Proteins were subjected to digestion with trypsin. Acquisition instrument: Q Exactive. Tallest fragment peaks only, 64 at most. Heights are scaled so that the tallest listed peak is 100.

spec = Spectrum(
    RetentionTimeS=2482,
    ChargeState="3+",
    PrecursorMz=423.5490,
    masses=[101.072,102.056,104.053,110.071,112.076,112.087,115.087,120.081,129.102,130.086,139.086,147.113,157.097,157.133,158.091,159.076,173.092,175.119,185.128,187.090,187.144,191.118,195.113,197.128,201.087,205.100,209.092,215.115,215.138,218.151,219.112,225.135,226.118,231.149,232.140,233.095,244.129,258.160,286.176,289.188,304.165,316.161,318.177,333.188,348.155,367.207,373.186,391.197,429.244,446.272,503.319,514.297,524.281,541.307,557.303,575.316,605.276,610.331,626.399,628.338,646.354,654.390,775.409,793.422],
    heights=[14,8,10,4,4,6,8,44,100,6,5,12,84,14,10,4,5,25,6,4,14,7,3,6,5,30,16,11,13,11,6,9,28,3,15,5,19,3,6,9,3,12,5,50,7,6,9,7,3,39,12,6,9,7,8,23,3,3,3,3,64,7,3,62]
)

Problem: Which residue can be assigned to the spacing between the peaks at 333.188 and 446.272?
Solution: The two peaks differ by 113.084; this matches leucine or isoleucine (L/I), residue mass 113.084.

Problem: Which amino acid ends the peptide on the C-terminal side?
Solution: R, arginine.

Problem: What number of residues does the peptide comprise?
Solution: It contains 11 residues.

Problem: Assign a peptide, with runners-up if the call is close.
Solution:
* TMDKFAELTGR | high

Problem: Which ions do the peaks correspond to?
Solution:
175.119 y1
232.140 y2
333.188 y3
446.272 y4
575.316 y5
646.354 y6
793.422 y7
233.095 b2
158.091 y1-NH3
215.115 y2-NH3
316.161 y3-NH3
429.244 y4-NH3
557.303 y5-H2O
628.338 y6-H2O
775.409 y7-H2O
605.276 b5-H2O
205.100 a2
159.076 internal TG
173.092 internal AE-CO
187.144 internal LT-CO
191.118 internal FA-CO
197.128 internal LT-H2O
201.087 internal AE
215.138 internal LT
219.112 internal FA
244.129 internal DK
348.155 internal FAE
391.197 internal DKF
102.056 imm(E)
104.053 imm(M)
112.087 imm(R-NH3)
120.081 imm(F)
Probable co-eluting peptide: KQLGNIITIAAK (3+), giving y1 147.113, y2 218.151, y3 289.188, y5 503.319, b5 541.307, b6 654.390